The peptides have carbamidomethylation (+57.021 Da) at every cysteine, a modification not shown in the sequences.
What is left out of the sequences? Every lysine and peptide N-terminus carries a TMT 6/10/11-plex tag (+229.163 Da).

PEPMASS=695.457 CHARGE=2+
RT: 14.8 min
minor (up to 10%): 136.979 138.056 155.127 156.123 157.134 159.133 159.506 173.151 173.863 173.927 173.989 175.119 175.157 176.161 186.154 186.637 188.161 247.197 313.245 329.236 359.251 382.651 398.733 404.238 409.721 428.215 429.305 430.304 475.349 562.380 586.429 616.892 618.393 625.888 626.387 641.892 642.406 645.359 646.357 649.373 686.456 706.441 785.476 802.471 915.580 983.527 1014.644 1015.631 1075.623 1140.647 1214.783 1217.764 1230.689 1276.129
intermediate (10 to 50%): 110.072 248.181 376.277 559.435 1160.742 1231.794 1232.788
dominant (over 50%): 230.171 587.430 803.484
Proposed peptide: KPGSSVK
Match probability: 90%
Measured neutral mass: 1388.899 Da
Interpreted peaks:
230.171	cleaved tag
359.251	y1-NH3
376.277	y1
428.215	internal PGSSV
475.349	y2
559.435	a1
562.380	y3
587.430	b1
686.456	p-H2O²⁺
706.441	y5
785.476	y6-H2O
803.484	y6
915.580	b5
1014.644	b6

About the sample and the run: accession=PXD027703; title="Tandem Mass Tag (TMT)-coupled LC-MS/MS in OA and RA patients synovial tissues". The biological material was derived from Homo sapiens. The sample: run type: fraction series; material: synovial tissue; mixed groups: rheumatoid arthritis pools and osteoarthritis pools; extract: high pH reversed-phase peptide fraction. Proteins were digested with trypsin. How were the spectra acquired? On Q Exactive, using HCD.